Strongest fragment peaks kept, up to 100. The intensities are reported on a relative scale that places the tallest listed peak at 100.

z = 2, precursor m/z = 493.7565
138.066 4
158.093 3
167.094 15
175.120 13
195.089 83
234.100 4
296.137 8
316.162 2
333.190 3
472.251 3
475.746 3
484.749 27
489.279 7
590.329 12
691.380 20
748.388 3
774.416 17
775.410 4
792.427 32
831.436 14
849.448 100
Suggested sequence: HGTTTGVSAR (prob. 99%)
PTMs: none; Chemical formula: C39H67N15O15; Calculated mass: 985.4941 Da; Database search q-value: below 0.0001; Precursor neutral mass: 985.498 Da; Order not shown by the fragments: G6-V7, S8-A9
Labelled peaks:
158.093	y(1)-NH3
167.094	a(2)
175.120	y(1)
195.089	b(2)
296.137	b(3)
316.162	y(3)-NH3
333.190	y(3)
472.251	y(5)-NH3
484.749	precursor-H2O^2
489.279	y(5)
590.329	y(6)
691.380	y(7)
774.416	y(8)-H2O
792.427	y(8)
831.436	y(9)-H2O
849.448	y(9)

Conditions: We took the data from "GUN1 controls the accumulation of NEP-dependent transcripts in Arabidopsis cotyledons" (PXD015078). Species of origin: Arabidopsis thaliana. Experimental condition: strain: Col-0; genotype: wild type; material: seedlings (cotyledons); treatment: lincomycin; time: 6 days after sowing; extract: soluble protein fraction. Cleavage enzyme: trypsin. Mass spectrometer used: Q Exactive.